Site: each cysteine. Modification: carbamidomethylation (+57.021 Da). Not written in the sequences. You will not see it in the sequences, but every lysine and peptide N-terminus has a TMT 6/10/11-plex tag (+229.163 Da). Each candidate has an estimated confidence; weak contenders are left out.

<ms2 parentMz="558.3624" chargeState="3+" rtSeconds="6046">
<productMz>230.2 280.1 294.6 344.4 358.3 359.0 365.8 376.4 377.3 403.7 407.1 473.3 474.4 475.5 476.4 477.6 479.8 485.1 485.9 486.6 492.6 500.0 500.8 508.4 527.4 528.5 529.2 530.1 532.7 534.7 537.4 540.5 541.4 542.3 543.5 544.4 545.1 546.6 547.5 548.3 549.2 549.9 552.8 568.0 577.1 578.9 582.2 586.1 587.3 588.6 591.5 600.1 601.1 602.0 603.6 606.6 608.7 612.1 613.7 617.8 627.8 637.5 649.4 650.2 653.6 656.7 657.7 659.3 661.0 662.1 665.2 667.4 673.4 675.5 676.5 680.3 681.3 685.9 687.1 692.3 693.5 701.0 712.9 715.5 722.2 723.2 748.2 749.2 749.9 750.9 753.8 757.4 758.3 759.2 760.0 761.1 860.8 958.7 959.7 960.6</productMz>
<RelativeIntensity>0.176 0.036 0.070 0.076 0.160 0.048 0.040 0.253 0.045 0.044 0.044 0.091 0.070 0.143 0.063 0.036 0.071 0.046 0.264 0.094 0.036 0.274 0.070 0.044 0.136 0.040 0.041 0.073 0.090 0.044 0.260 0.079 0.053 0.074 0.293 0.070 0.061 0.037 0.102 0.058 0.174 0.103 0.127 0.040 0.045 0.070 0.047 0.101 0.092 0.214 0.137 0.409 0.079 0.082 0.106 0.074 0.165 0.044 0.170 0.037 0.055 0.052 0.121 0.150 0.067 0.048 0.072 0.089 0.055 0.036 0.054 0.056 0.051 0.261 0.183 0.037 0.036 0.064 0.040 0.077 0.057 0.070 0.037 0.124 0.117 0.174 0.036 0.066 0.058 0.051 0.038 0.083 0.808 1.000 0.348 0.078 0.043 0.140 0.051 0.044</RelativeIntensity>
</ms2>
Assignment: KQPWSLVK (almost certain)
Modified residues: only the fixed ones | Chemical formula: C71[13C]12H136N15[15N]3O17 | Precursor mass error: +0.6 ppm | Bond coverage: 5 of 7 | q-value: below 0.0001 | From protein: Protein Aster-A (GRAMD1A, Q96CP6) | Stretches of unproven order: K1-Q2, P3-W4
Peak identities: 600.1 b6^2+, 543.5 b5^2+, 500.0 b4^2+, 675.5 y4, 376.4 y1, 588.6 y3, 358.3 y1-18 or b2^2+, 475.5 y2, 958.7 y6, 715.5 b2, 649.4 b7^2+, 476.4 y2 isotope, 959.7 y6 isotope, 377.3 y1 isotope

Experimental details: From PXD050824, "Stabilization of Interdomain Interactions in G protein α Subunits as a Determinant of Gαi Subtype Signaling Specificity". Derived from Homo sapiens. Proteolysis: trypsin. Instrument: Orbitrap Fusion (fragmentation by CID). The fragment scans are low resolution (about ±0.5 m/z).